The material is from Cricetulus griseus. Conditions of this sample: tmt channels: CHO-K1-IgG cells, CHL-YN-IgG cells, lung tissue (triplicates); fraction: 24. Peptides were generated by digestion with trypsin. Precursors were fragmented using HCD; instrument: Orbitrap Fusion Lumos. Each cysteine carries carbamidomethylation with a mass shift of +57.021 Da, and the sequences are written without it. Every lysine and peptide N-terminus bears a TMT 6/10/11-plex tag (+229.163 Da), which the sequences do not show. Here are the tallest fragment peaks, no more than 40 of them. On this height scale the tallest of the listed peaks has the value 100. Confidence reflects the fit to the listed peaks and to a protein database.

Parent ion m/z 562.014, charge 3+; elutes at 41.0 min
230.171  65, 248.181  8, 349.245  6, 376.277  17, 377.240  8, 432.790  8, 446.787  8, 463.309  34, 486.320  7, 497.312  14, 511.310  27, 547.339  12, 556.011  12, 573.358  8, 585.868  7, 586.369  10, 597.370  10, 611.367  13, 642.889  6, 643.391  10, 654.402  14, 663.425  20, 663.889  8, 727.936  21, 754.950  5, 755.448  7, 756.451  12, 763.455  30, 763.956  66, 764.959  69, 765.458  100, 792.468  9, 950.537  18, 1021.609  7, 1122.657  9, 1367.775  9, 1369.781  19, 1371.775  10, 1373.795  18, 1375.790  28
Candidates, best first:
#1 FKGTETVSK | firm, 99%
Chemical formula: C68[13C]12H133N14[15N]3O21 | Theoretical neutral mass: 1683.0176 Da | Share of listed intensity explained: 35% | Cleavages seen: 7 of 8 | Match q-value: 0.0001 | Source protein: peptidylprolyl isomerase (Fkbp3, A0A8C2MYU6) | Residues: 72-80 | Taxon: Cricetulus griseus | Precursor neutral mass: 1683.020 Da
Assigned peaks: 376.277 [y1]; 463.309 [y2]; 663.425 [y4]; 792.468 [y5]; 950.537 [y7]; 654.402 [y8 2+]; 377.240 [b1]; 446.787 [b4 2+]; 1021.609 [b5]; 511.310 [b5 2+]; 1122.657 [b6]; 611.367 [b7 2+]; 349.245 [a1]; 556.011 [precursor-H2O 3+]; 230.171 [cleaved tag]